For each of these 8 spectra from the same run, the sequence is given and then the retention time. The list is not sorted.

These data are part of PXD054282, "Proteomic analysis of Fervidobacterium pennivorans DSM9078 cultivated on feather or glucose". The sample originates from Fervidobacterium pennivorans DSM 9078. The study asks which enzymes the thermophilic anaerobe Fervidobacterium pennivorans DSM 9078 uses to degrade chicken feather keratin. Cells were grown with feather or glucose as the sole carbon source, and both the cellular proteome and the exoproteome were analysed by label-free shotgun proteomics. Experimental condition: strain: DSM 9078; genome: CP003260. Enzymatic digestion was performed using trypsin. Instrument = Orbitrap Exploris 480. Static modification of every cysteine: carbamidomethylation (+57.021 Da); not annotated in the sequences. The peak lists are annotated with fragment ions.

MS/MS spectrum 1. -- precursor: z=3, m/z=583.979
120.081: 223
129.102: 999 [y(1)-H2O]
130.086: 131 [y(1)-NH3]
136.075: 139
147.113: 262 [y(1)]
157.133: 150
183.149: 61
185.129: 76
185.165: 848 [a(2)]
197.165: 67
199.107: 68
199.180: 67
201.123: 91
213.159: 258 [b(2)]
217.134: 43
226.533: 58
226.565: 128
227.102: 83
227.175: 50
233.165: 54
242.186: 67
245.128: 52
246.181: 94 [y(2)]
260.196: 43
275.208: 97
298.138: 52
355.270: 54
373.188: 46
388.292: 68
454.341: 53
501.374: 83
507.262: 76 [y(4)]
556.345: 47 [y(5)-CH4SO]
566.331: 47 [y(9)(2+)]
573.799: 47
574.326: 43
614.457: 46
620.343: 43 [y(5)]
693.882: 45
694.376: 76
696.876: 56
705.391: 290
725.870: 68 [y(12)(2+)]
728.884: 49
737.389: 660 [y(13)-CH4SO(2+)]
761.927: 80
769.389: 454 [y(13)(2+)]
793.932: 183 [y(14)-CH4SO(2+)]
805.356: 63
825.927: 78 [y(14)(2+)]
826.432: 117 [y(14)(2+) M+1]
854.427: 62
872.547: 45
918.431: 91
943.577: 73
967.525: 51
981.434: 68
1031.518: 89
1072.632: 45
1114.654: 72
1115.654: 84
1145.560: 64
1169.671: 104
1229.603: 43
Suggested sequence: VLSGM[+15.9949]DRLEIINM[+15.9949]VK (99%)
tR = 55.0 min

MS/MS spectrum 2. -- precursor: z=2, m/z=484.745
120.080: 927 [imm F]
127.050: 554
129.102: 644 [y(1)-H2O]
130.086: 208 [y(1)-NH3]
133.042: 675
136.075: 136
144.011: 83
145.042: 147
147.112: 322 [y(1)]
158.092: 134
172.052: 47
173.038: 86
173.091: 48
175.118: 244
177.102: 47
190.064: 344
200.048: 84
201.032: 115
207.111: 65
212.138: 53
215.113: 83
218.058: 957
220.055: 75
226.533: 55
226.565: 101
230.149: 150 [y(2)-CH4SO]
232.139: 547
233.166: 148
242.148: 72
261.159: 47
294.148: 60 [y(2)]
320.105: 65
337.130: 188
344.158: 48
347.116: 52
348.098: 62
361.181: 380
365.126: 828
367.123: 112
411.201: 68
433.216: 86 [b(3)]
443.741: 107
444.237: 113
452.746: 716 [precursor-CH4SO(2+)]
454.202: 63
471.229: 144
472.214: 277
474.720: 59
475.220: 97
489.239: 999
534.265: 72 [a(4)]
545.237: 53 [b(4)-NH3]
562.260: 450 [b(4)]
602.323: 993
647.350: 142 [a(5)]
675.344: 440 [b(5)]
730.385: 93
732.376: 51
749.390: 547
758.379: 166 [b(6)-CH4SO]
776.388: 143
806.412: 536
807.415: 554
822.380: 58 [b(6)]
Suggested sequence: RFEELM[+15.9949]K (85%) or RFEEIM[+15.9949]K (15%)
These differ only by I and L, which have the same mass.
Further peaks fit a co-eluting peptide: CGFIQEGR, charge 2, m/z 483.72; its peaks: y(1) 175.118 | b(2) 218.058 | y(2) 232.139 | y(3) 361.181 | b(3) 365.126 | y(4) 489.239 | y(5) 602.323 | y(6) 749.390 | y(7) 806.412
tR = 29.6 min

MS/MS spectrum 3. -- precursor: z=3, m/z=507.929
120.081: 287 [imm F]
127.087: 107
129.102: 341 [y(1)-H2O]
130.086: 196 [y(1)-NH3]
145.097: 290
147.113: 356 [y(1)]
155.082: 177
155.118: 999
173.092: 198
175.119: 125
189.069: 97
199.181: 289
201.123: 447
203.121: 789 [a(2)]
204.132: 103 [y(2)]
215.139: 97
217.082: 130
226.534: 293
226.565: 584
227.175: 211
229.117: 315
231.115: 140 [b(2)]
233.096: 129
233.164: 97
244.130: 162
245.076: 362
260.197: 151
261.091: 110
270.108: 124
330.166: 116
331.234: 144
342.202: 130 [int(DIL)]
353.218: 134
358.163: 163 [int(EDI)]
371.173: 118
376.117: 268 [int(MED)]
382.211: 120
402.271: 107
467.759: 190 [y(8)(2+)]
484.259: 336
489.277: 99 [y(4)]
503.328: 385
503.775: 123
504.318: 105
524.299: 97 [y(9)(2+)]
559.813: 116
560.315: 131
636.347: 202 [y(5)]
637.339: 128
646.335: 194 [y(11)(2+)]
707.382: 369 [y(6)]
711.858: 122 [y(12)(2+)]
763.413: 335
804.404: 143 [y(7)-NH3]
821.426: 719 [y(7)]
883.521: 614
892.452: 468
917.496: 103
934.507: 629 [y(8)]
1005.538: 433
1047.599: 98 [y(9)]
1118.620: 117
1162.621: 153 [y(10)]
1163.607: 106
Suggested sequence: VMEDILNAFREGK (99%)
Further peaks fit a co-eluting peptide: ATDIILESMEKLR, charge 3, m/z 506.94; its peaks: b(2) 173.092 | y(1) 175.119 | y(6) 763.413 | y(7) 892.452 | y(8) 1005.538 | y(9) 1118.620
tR = 76.8 min

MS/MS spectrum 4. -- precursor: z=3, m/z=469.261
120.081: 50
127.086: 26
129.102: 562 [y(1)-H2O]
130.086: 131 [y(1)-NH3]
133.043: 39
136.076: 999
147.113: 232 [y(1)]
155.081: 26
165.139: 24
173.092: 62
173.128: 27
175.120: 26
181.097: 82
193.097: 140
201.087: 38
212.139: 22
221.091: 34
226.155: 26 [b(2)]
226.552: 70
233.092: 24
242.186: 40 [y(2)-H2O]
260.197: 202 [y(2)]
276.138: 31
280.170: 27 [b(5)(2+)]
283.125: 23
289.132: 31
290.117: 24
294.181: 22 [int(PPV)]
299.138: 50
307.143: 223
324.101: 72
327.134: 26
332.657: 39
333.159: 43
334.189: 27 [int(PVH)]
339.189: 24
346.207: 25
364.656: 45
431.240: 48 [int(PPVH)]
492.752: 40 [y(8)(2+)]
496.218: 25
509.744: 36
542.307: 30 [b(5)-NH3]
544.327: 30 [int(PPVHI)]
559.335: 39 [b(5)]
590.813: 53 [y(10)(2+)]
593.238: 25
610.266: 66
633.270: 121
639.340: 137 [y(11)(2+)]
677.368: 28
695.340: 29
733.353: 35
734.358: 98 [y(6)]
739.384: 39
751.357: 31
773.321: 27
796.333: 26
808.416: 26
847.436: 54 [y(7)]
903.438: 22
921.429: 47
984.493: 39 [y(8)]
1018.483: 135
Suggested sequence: KPPVHITEEDLK (99%)
tR = 24.8 min

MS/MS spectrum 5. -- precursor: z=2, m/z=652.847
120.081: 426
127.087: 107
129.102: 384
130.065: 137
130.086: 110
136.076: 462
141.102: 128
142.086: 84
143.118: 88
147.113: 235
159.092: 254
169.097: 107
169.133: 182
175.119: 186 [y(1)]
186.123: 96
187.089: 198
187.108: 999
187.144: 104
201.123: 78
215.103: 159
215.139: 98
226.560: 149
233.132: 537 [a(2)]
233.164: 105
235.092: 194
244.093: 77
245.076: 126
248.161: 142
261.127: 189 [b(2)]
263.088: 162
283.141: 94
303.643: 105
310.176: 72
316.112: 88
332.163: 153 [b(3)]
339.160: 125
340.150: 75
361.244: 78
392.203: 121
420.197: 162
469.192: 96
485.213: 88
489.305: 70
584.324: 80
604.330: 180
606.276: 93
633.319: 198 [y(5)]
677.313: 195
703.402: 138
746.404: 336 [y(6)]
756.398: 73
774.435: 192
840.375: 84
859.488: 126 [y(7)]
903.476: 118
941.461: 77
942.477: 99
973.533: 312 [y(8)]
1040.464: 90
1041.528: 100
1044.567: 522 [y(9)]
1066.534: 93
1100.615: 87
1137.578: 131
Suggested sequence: M[+15.9949]IANILSEIER (99%)
Further peaks fit a co-eluting peptide: DVPANHWAYEAVDQLTK, charge 3, m/z 652.99; its peaks: y(1) 147.113 | b(2) 215.103 | y(2) 248.161 | y(3) 361.244 | y(4) 489.305 | y(5) 604.330 | y(6) 703.402 | y(7) 774.435 | y(8) 903.476 | y(9) 1066.534 | y(10) 1137.578
tR = 79.0 min

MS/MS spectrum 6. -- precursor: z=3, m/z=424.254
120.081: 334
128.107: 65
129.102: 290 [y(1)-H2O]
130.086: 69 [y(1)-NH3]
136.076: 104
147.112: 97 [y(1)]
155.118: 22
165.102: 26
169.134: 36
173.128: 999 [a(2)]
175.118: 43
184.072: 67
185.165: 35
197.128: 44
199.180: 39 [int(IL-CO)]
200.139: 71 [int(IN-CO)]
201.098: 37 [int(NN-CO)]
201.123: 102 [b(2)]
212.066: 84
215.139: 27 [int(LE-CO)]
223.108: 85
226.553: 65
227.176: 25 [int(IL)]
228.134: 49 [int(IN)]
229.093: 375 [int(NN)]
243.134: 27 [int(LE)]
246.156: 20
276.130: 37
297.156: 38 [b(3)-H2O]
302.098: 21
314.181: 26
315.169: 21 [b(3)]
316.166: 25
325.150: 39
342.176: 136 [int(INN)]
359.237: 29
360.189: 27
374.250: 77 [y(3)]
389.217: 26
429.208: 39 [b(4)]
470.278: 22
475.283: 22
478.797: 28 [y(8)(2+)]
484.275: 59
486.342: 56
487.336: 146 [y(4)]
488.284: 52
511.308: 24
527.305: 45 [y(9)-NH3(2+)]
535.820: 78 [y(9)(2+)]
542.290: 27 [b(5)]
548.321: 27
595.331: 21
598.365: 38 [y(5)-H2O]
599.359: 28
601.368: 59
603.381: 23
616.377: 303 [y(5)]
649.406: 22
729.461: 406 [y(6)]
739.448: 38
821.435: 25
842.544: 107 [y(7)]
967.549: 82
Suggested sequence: SINNILEIARK (99%)
tR = 56.3 min

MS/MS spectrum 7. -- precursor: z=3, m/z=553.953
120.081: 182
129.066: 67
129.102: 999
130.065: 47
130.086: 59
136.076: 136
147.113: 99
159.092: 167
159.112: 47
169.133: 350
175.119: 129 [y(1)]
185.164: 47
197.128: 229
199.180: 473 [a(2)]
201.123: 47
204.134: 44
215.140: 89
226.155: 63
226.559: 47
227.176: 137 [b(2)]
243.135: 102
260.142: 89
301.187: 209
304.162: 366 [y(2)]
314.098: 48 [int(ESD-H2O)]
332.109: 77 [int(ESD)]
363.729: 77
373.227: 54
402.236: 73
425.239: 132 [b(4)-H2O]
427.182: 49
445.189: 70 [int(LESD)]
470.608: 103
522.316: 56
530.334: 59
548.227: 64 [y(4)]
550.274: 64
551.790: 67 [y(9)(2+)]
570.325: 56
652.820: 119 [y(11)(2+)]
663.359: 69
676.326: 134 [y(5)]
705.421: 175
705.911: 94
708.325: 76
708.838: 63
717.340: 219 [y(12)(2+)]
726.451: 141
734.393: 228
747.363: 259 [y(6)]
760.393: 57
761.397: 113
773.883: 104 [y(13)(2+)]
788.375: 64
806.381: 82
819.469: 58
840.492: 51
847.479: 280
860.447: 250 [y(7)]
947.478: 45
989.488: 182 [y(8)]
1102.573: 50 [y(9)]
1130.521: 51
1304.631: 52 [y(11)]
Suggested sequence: ILESDLELAKEDER (99%)
tR = 49.3 min

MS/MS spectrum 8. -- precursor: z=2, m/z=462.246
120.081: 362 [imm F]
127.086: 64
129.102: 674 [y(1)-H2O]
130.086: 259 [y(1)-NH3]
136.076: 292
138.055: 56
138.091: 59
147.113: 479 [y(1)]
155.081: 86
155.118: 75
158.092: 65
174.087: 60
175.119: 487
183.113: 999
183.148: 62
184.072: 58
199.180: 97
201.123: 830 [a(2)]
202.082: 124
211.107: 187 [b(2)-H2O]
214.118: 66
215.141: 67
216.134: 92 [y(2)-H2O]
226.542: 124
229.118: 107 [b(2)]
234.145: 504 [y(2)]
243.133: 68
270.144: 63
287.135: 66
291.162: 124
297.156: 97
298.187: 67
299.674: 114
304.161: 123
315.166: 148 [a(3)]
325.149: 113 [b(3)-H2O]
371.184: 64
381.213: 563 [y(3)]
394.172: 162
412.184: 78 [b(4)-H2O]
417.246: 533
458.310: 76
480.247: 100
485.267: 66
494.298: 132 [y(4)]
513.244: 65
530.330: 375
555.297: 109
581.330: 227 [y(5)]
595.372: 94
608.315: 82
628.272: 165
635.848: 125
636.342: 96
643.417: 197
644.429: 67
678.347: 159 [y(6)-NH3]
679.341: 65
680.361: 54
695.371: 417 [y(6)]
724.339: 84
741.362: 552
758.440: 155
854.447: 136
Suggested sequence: EVNSIFSK (99%)
Further peaks fit a co-eluting peptide: IGRNNADLILER, charge 3, m/z 461.93; its peaks: y(1) 175.119 | y(2) 304.161 | y(3) 417.246 | y(4) 530.330 | b(5) 555.297 | y(5) 643.417 | b(7) 741.362 | y(6) 758.440 | b(8) 854.447
tR = 40.4 min